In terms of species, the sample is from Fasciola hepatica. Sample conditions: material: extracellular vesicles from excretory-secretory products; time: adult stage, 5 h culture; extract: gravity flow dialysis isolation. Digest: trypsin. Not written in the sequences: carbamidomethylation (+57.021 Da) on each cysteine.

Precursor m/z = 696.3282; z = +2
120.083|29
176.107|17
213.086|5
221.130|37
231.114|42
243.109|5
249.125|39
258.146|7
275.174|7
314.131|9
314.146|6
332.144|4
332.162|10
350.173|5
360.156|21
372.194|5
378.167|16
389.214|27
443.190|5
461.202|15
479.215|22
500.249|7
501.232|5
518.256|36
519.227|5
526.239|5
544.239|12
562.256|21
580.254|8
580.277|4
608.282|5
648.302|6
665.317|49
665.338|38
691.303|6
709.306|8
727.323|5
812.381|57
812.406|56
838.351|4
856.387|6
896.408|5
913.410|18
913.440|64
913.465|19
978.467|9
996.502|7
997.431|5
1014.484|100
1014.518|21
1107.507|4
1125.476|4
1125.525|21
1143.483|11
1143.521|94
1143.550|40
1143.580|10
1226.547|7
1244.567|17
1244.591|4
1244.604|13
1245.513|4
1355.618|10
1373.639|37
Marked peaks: 275.174: y2 +QK, 389.214: y3 +N, 518.256: y4 +E, 665.317: y5 +F, 812.406: y6 +F, 913.440: y7 +T, 1014.484: y8 +T, 1143.521: y9 +E, 1244.591: y10 +T, 249.125: b2 +FT, 378.167: b3 +E, 479.215: b4 +T, 580.254: b5 +T, 727.323: b6 +F, 258.146: y2-NH3, 372.194: y3-NH3, 500.249: y4-H2O, 501.232: y4-NH3, 648.302: y5-NH3, 896.408: y7-NH3, 1125.525: y9-H2O, 1226.547: y10-H2O, 231.114: b2-H2O, 360.156: b3-H2O, 461.202: b4-H2O, 562.256: b5-H2O, 709.306: b6-H2O, 856.387: b7-H2O, 221.130: a2, 350.173: a3, 243.109: internal NQ, 332.144: internal TET, 120.083: imm. F
Best match: FTETTFFENQK (high, 99%)
Elemental formula: C64H90N14O21
Mass error: +1.0 ppm
Share of listed intensity explained: 65%
Cleavages seen: 9 of 10
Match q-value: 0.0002
Taxon: Fasciola hepatica
Neutral mass: 1390.642 Da
Stretches of unproven order: Q10-K11